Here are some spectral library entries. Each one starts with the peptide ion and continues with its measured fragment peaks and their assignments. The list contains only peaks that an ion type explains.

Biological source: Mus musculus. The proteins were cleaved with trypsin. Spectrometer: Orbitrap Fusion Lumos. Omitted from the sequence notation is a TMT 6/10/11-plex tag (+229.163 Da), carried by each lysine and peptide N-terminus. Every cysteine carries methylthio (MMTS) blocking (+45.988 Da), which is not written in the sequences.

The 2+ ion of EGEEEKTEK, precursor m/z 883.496
230.170 999 cleaved tag
331.218 133 a(1)
359.213 312 b(1)
376.276 412 y(1)
482.316 130 y(4)^2
505.318 172 y(2)
517.282 100 a(3)
545.277 243 b(3)
546.837 128 y(5)^2
606.366 235 y(3)
611.358 145 y(6)^2
674.319 160 b(4)
695.859 176 b(8)^2
704.390 488 y(8)^2
803.361 217 b(5)
874.487 582 precursor-18^2
963.624 267 y(4)
1092.666 180 y(5)
1132.625 103 a(6)
1160.619 160 b(6)
1221.710 130 y(6)
1390.709 208 b(8)
1407.771 249 y(8)
Chance of being right: 0.99

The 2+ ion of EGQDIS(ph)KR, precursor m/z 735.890
175.119 13 y(1)
230.170 25 cleaved tag
359.213 14 b(1)
507.798 15 y(7)-98^2
532.377 15 y(2)
659.320 58 b(4)
686.901 999 precursor-98^2
714.483 54 y(4)-98
841.425 12 b(6)-98
1014.589 16 y(7)-98
Chance of being right: 0.99